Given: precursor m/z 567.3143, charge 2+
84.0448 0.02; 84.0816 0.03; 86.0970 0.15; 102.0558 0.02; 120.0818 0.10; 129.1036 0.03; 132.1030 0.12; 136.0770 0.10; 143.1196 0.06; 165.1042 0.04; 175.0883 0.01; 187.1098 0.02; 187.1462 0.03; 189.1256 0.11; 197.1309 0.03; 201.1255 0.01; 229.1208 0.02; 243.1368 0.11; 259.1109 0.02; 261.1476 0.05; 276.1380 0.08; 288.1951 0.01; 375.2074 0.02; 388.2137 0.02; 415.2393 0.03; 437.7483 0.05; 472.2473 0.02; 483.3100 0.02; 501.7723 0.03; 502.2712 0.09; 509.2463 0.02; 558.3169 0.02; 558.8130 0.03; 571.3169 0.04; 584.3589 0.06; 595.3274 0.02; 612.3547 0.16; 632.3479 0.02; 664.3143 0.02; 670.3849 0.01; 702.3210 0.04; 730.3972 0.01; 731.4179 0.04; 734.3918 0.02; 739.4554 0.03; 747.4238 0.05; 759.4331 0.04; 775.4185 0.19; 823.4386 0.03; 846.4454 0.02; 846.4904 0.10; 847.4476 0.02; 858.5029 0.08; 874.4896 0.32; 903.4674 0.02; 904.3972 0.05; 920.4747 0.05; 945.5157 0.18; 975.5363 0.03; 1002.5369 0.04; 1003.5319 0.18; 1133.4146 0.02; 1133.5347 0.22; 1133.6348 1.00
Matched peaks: y1 (132.1030), y2 (189.1256), y3 (288.1951), y7 (759.4331), y8 (858.5029), b2 (276.1380), b3 (375.2074), b5 (632.3479), b6 (731.4179), b7 (846.4454), b8 (945.5157), b9 (1002.5369), b9^2+ (501.7723), b2-NH3 (259.1109), precursor-H2O^2+ (558.3169), precursor (1133.6348), internal KEVD (472.2473), immonium E-H2O (84.0448), immonium K-NH3 (84.0816), immonium L/I (86.0970), immonium E (102.0558), immonium F (120.0818)
Sequence: FQVKEVDVGL, confident, 99%
Modified residues: none; Formula: C52H84N12O16; Monoisotopic mass: 1132.6128 Da; Cleavages seen: 7 of 9; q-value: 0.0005; Taxon: Homo sapiens; Measured neutral mass: 1132.614 Da

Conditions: Species: Homo sapiens. The sample: run type: fraction series; strain: SK-N-MC expressing HLA-A*02:01; material: cells; health: Ewing sarcoma; treatment: untreated; extract: HLA class I peptides (bb7.2 immunoprecipitation); fraction: 3. These are peptides measured without any protease digest. The experiment used Orbitrap Fusion as its mass spectrometer.